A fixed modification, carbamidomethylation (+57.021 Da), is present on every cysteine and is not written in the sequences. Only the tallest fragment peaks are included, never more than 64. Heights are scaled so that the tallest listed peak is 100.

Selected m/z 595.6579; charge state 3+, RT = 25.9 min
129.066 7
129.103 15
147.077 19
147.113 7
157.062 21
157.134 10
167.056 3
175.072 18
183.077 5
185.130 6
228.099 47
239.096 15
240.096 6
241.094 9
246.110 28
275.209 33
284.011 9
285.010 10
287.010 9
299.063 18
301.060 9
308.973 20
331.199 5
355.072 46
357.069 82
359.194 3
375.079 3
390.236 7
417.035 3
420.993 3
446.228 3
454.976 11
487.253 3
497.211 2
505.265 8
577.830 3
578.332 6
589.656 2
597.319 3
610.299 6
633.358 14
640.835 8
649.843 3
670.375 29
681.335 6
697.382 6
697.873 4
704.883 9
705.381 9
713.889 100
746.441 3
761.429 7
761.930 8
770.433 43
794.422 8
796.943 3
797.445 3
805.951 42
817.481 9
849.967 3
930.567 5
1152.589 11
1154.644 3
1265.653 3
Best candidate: SSALSGQSHLAIKDDKK, probability 99%
Mass error: +5.1 ppm | Share of listed intensity explained: 62% | Species: Homo sapiens | Neutral mass: 1783.952 Da
Explained peaks:
- y1, 147.113
- y2, 275.209
- y3, 390.236
- y4, 505.265
- y5, 633.358
- y6, 746.441
- y7, 817.481
- y8, 930.567
- y10, 1154.644
- y10^2, 577.830
- y12^2, 670.375
- y13^2, 713.889
- y14^2, 770.433
- y15^2, 805.951
- b2, 175.072
- b3, 246.110
- b4, 359.194
- b5, 446.228
- b12, 1152.589
- y1-18, 129.103
- y4-18, 487.253
- y13-18^2, 704.883
- y13-17^2, 705.381
- y14-18^2, 761.429
- y15-18^2, 796.943
- y15-17^2, 797.445
- b2-18, 157.062
- b3-18, 228.099
- a2, 147.077
- a4, 331.199
- precursor-18^3, 589.656
- internal AL-28, 157.134
- internal AL, 185.130
- y14-18^2 M+1, 761.930

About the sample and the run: The specimen is from Homo sapiens. Peptides were fragmented with HCD.